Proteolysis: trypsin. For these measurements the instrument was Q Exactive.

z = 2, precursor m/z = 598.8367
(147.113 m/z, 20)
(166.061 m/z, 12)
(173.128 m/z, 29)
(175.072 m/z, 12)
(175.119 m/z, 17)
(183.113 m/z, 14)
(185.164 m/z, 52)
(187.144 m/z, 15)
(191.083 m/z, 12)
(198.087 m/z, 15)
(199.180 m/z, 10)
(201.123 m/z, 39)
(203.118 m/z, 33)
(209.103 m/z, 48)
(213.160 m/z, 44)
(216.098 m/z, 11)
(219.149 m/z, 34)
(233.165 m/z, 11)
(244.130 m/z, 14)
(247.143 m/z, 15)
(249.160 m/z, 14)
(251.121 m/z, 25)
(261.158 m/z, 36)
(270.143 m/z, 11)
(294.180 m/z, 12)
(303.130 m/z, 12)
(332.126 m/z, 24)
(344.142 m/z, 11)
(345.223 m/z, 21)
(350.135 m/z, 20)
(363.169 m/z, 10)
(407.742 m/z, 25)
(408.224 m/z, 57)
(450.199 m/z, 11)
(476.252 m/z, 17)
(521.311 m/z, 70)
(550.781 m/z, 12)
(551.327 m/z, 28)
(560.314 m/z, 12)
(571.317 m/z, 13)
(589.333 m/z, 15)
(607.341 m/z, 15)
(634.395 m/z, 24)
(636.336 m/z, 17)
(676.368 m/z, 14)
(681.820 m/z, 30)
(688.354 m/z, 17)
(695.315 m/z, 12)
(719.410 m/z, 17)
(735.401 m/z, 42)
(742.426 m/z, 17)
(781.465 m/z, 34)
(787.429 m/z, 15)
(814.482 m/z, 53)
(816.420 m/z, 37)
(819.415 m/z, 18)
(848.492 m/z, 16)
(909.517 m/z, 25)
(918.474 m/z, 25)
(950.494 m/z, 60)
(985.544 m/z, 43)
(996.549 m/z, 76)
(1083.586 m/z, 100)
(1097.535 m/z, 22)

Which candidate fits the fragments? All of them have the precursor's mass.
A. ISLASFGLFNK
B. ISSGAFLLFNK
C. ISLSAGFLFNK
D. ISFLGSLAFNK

Pick B, ISSGAFLLFNK. For the b and y ions, the match counts are 8 for A, 11 for B, 8 for C and 6 for D.

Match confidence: 99%
Peaks accounted for: y1 = 147.113 | y2 = 261.158 | y3 = 408.224 | y4 = 521.311 | y5 = 634.395 | y6 = 781.465 | y8 = 909.517 | y9 = 996.549 | y10 = 1083.586 | b2 = 201.123 | b7 = 676.368 | y2-NH3 = 244.130 | b2-H2O = 183.113 | b3-H2O = 270.143 | a2 = 173.128 | internal-SGA-H2O = 198.087 | internal-SGA = 216.098 | internal-SSGA = 303.130 | internal-SGAF = 363.169
Another precursor seems to contribute: DSFLVDGVAFK, charge 2, m/z 599.31; its peaks: y2 = 294.180 | b3 = 350.135 | y6 = 636.336 | y7 = 735.401 | y8 = 848.492